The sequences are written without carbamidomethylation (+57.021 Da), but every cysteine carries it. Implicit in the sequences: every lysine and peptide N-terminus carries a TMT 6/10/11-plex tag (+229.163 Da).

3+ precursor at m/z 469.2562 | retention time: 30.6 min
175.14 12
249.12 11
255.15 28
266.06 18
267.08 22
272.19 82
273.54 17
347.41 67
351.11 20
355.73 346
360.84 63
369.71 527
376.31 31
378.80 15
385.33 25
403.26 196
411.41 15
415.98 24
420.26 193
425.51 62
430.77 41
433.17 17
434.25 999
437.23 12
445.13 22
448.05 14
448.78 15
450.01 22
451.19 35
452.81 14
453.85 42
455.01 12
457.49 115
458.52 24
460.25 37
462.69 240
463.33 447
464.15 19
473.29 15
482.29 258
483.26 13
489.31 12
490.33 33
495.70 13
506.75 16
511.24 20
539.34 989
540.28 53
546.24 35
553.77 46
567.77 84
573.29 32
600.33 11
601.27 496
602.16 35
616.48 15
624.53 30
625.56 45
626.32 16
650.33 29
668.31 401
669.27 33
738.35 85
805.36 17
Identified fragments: y2-NH3 at 255.15, y2 at 272.19, b4^2 at 369.71, y3 at 385.33, y7^2 at 403.26, b5^2 at 434.25, b6^2 at 462.69, y4 at 482.29, y4 iso1 at 483.26, y5 at 539.34, y5 iso1 at 540.28, b8^2 at 567.77, a3 at 573.29, b3 at 601.27, b3 iso1 at 602.16, y6-H2O at 650.33, y6 at 668.31, y6 iso1 at 669.27, b4 at 738.35
What it could be:
1) WGQHEGPLPR, almost certain
Modified residues: only the fixed ones; Intensity explained: 68%; Cleavages seen: 6 of 9; Protein: PAN2-PAN3 deadenylation complex subunit PAN3 (PAN3, Q58A45); Order not fixed by the main ion series: W1-Q3, P9-R10

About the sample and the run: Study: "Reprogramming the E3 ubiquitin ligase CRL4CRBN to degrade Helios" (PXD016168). The sample originates from Homo sapiens. Sample details: run type: fraction series; strain: Jurkat; material: cells; health: T-cell acute lymphoblastic leukemia cell line; time: 4 hours; tmt channels: vehicle (DMSO) x3, ALV1 1 µM, ALV2 1 µM; fraction: 1. The enzyme used for digestion was trypsin. How were the spectra acquired? On Orbitrap Fusion Lumos, using CID. Fragments were measured at unit resolution, so match them within 0.5 m/z.